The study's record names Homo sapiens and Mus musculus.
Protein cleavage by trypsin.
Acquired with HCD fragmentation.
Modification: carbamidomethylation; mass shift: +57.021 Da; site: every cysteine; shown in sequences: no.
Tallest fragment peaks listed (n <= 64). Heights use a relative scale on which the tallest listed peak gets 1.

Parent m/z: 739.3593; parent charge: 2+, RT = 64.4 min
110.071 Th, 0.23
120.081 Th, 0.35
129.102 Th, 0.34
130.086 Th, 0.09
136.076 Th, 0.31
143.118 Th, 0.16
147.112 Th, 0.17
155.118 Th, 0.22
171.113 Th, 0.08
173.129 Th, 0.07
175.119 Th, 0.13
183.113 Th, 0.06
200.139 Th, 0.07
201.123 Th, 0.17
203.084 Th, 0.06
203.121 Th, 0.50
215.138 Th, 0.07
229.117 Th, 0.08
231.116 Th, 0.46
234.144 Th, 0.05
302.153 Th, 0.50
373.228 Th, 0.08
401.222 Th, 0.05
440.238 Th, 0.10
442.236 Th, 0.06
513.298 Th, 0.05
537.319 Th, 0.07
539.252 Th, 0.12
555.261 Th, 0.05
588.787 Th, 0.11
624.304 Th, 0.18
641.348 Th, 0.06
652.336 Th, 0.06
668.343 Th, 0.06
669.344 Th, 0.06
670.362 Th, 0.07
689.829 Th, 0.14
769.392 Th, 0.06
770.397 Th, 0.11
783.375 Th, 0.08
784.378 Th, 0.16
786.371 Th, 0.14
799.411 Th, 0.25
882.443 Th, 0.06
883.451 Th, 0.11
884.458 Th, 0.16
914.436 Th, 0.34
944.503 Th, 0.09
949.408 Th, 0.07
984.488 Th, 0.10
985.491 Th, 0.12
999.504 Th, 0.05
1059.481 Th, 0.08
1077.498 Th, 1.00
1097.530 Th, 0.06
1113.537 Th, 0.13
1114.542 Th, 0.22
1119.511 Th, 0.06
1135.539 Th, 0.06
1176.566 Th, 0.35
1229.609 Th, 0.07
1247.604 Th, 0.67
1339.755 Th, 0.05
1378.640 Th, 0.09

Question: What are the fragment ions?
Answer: imm(F) 120.081, y1-H2O 129.102, y1-NH3 130.086, imm(Y) 136.076, internal-AV-CO 143.118, y1 147.112, internal-AV 171.113, internal-MA 203.084, a2 203.121, b2 231.116, y2 234.144, b3 302.153, a4 373.228, b4 401.222, y4 537.319, y8²⁺ 539.252, y9²⁺ 588.787, y10²⁺ 624.304, y5 652.336, y11²⁺ 689.829, y6 799.411, y7 914.436, y8-H2O 1059.481, y8 1077.498, y9 1176.566, y10 1247.604, y11 1378.640

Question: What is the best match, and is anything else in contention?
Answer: VMAVYDFDRFSK
Confidence: 0.99

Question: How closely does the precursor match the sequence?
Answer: The calculated m/z comes out at 739.3608, for an error of -2.1 ppm.

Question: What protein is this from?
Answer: Synaptotagmin-1 (SYT1, P21579, Homo sapiens), residues 226 to 237 (other genes whose proteins hold it: 1).

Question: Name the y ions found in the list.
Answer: y1, y2, y4, y5, y6, y7, y8, y9, y10 and y11.

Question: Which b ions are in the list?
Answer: b2, b3 and b4.